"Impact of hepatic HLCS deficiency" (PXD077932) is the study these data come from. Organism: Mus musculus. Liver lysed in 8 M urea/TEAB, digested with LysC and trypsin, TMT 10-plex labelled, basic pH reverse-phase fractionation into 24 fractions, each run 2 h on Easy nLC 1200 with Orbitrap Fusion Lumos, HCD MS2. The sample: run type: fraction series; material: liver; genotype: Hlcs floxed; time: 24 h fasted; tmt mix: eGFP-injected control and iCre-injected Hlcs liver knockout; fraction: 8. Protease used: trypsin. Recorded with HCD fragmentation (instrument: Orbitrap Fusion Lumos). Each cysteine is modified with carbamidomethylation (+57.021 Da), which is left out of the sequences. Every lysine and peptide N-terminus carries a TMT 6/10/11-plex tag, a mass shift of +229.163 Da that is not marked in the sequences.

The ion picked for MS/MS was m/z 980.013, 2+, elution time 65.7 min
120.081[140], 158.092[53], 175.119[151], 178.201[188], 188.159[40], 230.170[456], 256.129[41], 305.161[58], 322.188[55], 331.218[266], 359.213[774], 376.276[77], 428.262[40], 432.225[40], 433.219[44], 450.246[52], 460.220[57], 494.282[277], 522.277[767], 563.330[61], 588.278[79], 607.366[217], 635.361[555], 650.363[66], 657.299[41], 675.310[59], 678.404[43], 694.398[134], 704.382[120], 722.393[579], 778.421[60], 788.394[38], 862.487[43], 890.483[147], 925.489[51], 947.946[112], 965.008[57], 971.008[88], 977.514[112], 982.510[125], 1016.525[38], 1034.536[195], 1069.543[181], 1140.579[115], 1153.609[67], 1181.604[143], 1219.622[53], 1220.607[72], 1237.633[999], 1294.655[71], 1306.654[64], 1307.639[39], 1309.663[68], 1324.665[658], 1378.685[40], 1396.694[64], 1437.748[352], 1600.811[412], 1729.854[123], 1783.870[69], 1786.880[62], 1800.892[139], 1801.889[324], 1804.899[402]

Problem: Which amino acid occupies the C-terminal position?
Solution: R = arginine.

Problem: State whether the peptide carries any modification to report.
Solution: Modifications to report: none.

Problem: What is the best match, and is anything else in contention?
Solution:
* EYLSPASGFQSLQFR, probability 99%

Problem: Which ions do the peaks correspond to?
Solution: 175.12 is y1 | 322.19 is y2 | 450.25 is y3 | 563.33 is y4 | 650.36 is y5 | 778.42 is y6 | 925.49 is y7 | 982.51 is y8 | 1069.54 is y9 | 1140.58 is y10 | 1237.63 is y11 | 1324.67 is y12 | 1437.75 is y13 | 1600.81 is y14 | 359.21 is b1 | 522.28 is b2 | 635.36 is b3 | 722.39 is b4 | 890.48 is b6 | 977.51 is b7 | 1034.54 is b8 | 1181.60 is b9 | 1309.66 is b10 | 1396.69 is b11 | 158.09 is y1-NH3 | 305.16 is y2-NH3 | 433.22 is y3-NH3 | 1219.62 is y11-H2O | 1220.61 is y11-NH3 | 1306.65 is y12-H2O | 1307.64 is y12-NH3 | 704.38 is b4-H2O | 1016.53 is b8-H2O | 1378.69 is b11-H2O | 331.22 is a1 | 494.28 is a2 | 607.37 is a3 | 694.40 is a4 | 862.49 is a6 | 1153.61 is a9 | 971.01 is precursor-H2O(2+) | 256.13 is int(SPA) | 460.22 is int(PASGF) | 588.28 is int(PASGFQ) | 120.08 is Imm-F | 230.17 is intact tag

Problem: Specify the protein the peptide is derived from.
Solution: Tryptophan 2,3-dioxygenase (Tdo2, P48776), residues 145 to 159.